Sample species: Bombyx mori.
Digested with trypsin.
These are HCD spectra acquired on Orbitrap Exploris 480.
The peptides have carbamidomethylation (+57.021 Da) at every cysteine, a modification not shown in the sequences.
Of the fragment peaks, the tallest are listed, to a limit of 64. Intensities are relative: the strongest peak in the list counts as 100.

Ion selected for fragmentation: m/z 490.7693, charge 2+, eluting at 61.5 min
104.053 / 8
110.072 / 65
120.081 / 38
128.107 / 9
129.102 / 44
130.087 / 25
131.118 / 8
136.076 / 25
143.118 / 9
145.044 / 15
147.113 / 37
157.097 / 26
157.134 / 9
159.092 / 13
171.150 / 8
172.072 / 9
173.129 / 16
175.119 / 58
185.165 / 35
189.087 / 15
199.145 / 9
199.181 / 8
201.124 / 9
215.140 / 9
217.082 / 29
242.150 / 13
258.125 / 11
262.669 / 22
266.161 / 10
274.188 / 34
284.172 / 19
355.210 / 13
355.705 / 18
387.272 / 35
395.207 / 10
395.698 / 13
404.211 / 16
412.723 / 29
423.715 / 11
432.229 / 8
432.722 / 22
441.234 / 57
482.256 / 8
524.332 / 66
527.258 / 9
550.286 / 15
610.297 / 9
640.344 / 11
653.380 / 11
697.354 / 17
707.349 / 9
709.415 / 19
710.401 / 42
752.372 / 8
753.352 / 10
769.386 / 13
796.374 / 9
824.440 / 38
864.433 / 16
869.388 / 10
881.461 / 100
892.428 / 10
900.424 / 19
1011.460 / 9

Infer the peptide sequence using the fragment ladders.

The 2+ precursor ion, m/z 490.7693, has neutral mass 979.524 Da.

Stepping through the y ions from the C-terminus, beginning from water plus a proton (19.018):
y1 175.119: +156.101 = R
y2 274.188: +99.069 = V
y3 387.272: +113.084 = L/I
y4 524.332: +137.060 = H
y5 653.380: +129.048 = E
y6 710.401: +57.021 = G
y7 824.440: +114.039 = N
y8 881.461: +57.021 = G
End of the y ladder to MH+: 99.07 = V

b ladder, read from the N-terminal end, beginning with a proton (1.007):
b? 157.097: +156.090 = possibly R, or G + V
b? 707.349: +550.252 = residues left unassigned
From the last b ion up to MH+ less water: 255.17 = possibly R + V

The matching sequence is VGNGEHIVR, which has a calculated mass of 979.520 Da. Caveat: nothing in these steps tells L from I.

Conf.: 99%
Ions assigned: 110.072 [Imm-H] | 129.102 [a2] | 157.097 [b2] | 172.072 [int(GN)] | 175.119 [y1] | 262.669 [y4++] | 274.188 [y2] | 355.705 [y6++] | 387.272 [y3] | 404.211 [y7-NH3++] | 412.723 [y7++] | 432.229 [y8-H2O++] | 432.722 [y8-NH3++] | 441.234 [y8++] | 482.256 [parent-NH3++] | 524.332 [y4] | 653.380 [y5] | 707.349 [b7] | 710.401 [y6] | 824.440 [y7] | 864.433 [y8-NH3] | 881.461 [y8]